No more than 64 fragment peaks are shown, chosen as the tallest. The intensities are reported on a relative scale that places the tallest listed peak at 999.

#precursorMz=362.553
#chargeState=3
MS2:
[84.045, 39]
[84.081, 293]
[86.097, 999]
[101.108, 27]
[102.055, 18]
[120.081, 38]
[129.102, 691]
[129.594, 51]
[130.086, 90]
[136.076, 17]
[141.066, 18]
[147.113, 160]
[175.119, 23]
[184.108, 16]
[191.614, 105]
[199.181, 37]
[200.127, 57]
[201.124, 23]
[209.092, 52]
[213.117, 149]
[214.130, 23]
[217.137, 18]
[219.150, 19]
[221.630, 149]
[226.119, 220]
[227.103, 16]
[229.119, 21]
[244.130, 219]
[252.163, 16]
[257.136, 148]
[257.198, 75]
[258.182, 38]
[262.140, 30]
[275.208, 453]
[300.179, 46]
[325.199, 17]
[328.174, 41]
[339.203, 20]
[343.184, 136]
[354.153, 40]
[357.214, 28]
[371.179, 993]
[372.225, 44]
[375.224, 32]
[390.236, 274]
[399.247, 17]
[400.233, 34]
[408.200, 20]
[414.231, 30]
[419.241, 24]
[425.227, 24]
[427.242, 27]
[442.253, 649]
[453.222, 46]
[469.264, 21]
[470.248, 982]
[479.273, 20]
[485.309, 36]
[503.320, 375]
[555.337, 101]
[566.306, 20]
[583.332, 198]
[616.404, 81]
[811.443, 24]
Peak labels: {"y1 +K": 147.113, "y2 +K": 275.208, "y3 +D": 390.236, "y4 +I": 503.320, "y4(2+)": 252.163, "y5 +L": 616.404, "y1-18": 129.102, "y1-17": 130.086, "y2-18": 257.198, "y2-17": 258.182, "y2-17(2+)": 129.594, "y3-18": 372.225, "y4-18": 485.309, "internal ID-28": 201.124, "internal ID": 229.119, "internal DK": 244.130, "internal IDK": 357.214, "immonium K-17": 84.081, "immonium L/I": 86.097, "immonium K": 101.108}
Peptide call: [+42.0106]-GRN[+0.9840]VLIDKK, 0.90
Formula: C47H84N14O15; Matched intensity: 46%; Cleavages seen: 5 of 8; Order not shown by the fragments: G1-V4

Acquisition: Sample organism: Borreliella burgdorferi. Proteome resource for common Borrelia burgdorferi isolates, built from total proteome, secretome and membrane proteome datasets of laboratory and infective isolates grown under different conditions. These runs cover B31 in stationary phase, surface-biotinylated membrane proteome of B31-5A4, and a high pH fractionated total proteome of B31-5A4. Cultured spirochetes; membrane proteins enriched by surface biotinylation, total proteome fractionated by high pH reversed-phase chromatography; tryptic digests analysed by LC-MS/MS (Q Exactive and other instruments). Experimental condition: run type: fraction series; strain: B31-5A4; extract: total proteome, high pH reversed-phase fractionation; fraction: fraction 7.